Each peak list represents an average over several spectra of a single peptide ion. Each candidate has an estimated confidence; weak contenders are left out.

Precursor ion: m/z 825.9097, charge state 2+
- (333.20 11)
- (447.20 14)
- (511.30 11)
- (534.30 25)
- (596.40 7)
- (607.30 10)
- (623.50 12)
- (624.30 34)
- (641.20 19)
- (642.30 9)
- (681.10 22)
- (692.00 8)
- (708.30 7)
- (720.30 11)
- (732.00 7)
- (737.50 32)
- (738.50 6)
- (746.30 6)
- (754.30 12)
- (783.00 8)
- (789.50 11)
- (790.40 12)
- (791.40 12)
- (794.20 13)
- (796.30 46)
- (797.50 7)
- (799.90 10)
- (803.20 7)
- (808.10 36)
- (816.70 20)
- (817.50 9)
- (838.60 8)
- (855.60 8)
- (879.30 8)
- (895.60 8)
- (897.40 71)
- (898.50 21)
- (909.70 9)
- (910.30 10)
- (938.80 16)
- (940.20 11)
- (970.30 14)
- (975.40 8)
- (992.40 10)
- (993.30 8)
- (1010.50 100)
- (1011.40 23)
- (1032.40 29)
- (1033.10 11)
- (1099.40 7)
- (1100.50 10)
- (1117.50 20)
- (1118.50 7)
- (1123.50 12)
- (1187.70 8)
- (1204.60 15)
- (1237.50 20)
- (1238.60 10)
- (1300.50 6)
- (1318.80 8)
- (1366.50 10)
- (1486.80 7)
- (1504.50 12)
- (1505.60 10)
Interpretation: GNIENILTDFSNWK, secure
Modifications: none; Calculated mass: 1649.8049 Da; Protein match: Probable ubiquitin fusion degradation protein C12B10.01c (SPAC12B10.01c, Q10435)
Assigned peaks: y(2) (333.20), y(3) (447.20), y(4) (534.30), y(5) (681.10), y(6) (796.30), y(7) (897.40), y(8) (1010.50), y(9) (1123.50), y(10) (1237.50), y(11) (1366.50), b(6) (641.20), b(7) (754.30), b(8) (855.60), b(9) (970.30), b(10) (1117.50), b(11) (1204.60), b(12) (1318.80), b(13) (1504.50), y(7)-H2O (879.30), y(8)-H2O (992.40), b(5)-NH3 (511.30), b(6)-NH3 (624.30), b(8)-NH3 (838.60), b(10)-H2O (1099.40), b(10)-NH3 (1100.50), b(11)-NH3 (1187.70), b(12)-H2O (1300.50), b(13)-H2O (1486.80), precursor-H2O++ (816.70), b(6) isotope (642.30), y(7) isotope (898.50), y(8) isotope (1011.40), b(10) isotope (1118.50), y(10) isotope (1238.60), b(13) isotope (1505.60)

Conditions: Sample from Schizosaccharomyces pombe. Dissociation method: CID. Fragment masses are of low resolution, good to about 0.5 m/z.